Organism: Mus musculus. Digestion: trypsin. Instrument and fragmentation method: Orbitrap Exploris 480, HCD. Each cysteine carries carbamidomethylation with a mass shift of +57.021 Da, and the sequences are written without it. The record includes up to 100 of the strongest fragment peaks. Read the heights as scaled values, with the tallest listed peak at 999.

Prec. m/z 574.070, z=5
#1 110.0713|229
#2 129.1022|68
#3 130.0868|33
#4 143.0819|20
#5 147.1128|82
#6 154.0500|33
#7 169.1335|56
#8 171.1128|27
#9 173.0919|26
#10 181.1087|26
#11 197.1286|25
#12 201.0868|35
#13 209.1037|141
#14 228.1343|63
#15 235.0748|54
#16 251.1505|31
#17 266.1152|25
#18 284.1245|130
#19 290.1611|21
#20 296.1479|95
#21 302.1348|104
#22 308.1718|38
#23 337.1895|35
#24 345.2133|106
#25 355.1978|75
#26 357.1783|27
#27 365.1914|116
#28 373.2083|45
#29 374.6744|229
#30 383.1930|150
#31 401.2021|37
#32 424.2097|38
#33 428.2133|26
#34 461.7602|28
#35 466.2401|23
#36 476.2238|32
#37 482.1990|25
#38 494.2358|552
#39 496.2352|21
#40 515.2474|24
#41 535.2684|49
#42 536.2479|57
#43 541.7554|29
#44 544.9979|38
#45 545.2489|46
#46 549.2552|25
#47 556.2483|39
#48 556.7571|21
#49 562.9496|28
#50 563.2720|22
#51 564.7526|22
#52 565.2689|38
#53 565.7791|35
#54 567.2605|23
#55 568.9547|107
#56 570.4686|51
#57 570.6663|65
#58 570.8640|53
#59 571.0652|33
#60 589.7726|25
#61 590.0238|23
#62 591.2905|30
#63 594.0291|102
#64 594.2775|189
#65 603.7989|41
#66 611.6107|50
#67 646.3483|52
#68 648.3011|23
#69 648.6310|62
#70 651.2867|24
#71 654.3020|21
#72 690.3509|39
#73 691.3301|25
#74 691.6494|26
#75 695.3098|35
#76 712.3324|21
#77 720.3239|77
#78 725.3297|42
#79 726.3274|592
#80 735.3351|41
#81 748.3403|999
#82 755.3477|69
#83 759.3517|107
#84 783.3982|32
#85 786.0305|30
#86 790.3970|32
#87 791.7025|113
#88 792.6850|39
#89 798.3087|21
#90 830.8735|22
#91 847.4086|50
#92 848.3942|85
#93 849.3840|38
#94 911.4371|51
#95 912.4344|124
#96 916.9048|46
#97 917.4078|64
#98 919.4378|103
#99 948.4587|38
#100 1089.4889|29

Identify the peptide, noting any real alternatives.
* HAVGEPVSEQHWSSEHSAQHATEPTK | 99%

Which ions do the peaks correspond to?
147.1128: y(1), 345.2133: y(3), 646.3483: y(6), 783.3982: y(7), 535.2684: y(10)^2+, 357.1783: y(10)^3+, 603.7989: y(11)^2+, 755.3477: y(14)^2+, 848.3942: y(15)^2+, 916.9048: y(16)^2+, 611.6107: y(16)^3+, 654.3020: y(17)^3+, 726.3274: y(19)^3+, 759.3517: y(20)^3+, 791.7025: y(21)^3+, 209.1037: b(2), 308.1718: b(3), 365.1914: b(4), 494.2358: b(5), 591.2905: b(6), 296.1479: b(6)^2+, 690.3509: b(7), 830.8735: b(15)^2+, 695.3098: b(19)^3+, 129.1022: y(1)-18, 130.0868: y(1)-17, 383.1930: y(7)-18^2+, 290.1611: b(3)-18, 476.2238: b(5)-18, 181.1087: a(2), 466.2401: a(5), 570.4686: precursor-18^5+, 570.6663: precursor-17^5+, 169.1335: internal-PV-28, 171.1128: internal-AV, 173.0919: internal-AT, 197.1286: internal-PV, 228.1343: internal-AVG, 266.1152: internal-GEP-18, 284.1245: internal-GEP, 302.1348: internal-ATE, 482.1990: internal-SEQH, 110.0713: imm H, 570.8640: precursor-17^5+ isotope, 571.0652: precursor-17^5+ 2nd isotope, 917.4078: y(16)^2+ isotope